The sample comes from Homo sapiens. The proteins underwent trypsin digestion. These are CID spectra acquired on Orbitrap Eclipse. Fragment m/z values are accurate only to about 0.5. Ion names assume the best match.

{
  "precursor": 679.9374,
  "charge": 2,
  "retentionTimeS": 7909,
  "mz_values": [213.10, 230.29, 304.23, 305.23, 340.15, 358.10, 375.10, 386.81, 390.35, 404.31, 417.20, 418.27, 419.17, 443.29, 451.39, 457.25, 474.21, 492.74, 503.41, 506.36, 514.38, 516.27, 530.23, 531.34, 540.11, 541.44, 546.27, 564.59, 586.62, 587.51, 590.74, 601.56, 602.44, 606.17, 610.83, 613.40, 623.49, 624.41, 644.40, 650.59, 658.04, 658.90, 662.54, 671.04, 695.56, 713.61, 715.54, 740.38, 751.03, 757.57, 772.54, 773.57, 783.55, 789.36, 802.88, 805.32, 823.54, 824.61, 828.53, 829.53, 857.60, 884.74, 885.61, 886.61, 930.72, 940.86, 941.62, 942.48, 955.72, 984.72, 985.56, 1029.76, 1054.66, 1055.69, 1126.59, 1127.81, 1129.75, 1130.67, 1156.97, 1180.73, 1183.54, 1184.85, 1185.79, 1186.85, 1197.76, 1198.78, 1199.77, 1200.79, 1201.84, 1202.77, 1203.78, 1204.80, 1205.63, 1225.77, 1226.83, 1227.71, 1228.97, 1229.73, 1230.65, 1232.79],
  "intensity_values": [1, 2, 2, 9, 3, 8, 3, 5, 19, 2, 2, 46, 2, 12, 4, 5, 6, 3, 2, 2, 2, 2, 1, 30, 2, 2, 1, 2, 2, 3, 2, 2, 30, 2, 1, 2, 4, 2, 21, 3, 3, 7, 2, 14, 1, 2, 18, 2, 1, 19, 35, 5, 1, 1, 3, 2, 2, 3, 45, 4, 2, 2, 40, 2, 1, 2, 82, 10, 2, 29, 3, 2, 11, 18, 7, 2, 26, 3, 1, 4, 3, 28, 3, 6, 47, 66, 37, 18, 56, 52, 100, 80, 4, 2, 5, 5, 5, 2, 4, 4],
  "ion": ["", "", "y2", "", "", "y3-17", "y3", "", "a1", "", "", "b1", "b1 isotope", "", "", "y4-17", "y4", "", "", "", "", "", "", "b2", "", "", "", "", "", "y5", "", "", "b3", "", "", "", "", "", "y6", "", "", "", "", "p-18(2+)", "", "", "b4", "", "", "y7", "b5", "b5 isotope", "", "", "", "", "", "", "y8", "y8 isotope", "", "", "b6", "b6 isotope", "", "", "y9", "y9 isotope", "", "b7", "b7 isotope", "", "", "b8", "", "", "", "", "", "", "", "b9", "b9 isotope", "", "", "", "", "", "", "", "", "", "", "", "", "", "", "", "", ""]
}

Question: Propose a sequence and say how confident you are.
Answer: [TMTpro]-LLALGLVAER
Reliability: confident

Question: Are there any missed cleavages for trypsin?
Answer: None were missed.

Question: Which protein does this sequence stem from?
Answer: Protein timeless homolog (TIMELESS, Q9UNS1), residues 931 to 940.

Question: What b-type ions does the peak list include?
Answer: b1, b2, b3, b4, b5, b6, b7, b8 and b9.

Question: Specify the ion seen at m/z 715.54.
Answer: The peak at m/z 715.54 comes from b4, that is, the first 4 residues (LLAL), charge 1+.